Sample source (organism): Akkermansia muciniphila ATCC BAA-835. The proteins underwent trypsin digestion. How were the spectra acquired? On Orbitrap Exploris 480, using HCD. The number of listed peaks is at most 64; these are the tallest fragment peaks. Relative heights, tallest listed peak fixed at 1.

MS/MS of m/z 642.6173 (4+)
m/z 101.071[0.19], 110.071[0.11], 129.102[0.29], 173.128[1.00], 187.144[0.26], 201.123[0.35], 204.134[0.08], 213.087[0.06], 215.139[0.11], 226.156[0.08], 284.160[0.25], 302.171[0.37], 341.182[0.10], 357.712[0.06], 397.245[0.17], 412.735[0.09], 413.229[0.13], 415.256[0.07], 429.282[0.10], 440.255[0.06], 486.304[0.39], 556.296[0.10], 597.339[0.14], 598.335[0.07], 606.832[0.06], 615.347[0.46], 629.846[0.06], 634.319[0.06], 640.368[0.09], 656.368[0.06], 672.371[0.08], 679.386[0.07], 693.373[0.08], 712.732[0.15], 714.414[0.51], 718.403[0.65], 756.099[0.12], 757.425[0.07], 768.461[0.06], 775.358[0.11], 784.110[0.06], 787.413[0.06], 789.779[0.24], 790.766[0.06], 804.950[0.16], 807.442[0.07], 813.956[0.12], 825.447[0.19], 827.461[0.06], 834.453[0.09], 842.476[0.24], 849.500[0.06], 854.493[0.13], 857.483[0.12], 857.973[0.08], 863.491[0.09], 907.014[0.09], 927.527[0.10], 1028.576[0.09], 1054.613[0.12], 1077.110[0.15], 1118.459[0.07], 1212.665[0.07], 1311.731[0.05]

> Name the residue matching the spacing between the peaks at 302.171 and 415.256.
The distance between the peaks is 113.085, which fits the residue mass of leucine or isoleucine (L/I), 113.084.

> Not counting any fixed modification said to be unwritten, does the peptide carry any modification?
None.

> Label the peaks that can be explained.
101.071 = imm(Q), 129.102 = y1-H2O, 173.128 = a2, 187.144 = internal IT-CO, 201.123 = b2, 204.134 = y2, 213.087 = internal PD, 215.139 = internal IT, 226.156 = internal PK, 284.160 = b3-H2O, 302.171 = b3, 341.182 = internal PDK, 357.712 = y7++, 397.245 = b4-H2O, 412.735 = y8-H2O++, 413.229 = y8-NH3++, 415.256 = b4, 429.282 = y4, 486.304 = y5, 597.339 = y6-H2O, 615.347 = y6, 640.368 = internal PDKVTV, 693.373 = y14++, 714.414 = y7, 718.403 = y21+++, 756.099 = y22+++, 757.425 = y15++, 789.779 = y23+++, 804.950 = b16-H2O++, 813.956 = b16++, 825.447 = y8-NH3, 842.476 = y8, 854.493 = b8, 857.483 = y17++, 863.491 = b17++, 907.014 = y18++, 927.527 = b18++, 1028.576 = y10, 1054.613 = b10, 1077.110 = y21++

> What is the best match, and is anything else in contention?
SITLPDKVTVKVNGSSVQVEGPKGK
Confidence: 99%

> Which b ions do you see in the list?
b2, b3, b4, b8, b10, b16, b17 and b18.

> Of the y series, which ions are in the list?
y2, y4, y5, y6, y7, y8, y10, y14, y15, y17, y18, y21, y22 and y23.

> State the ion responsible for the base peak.
m/z 173.128 is a2: the first 2 residues (SI), charge 1+, minus CO.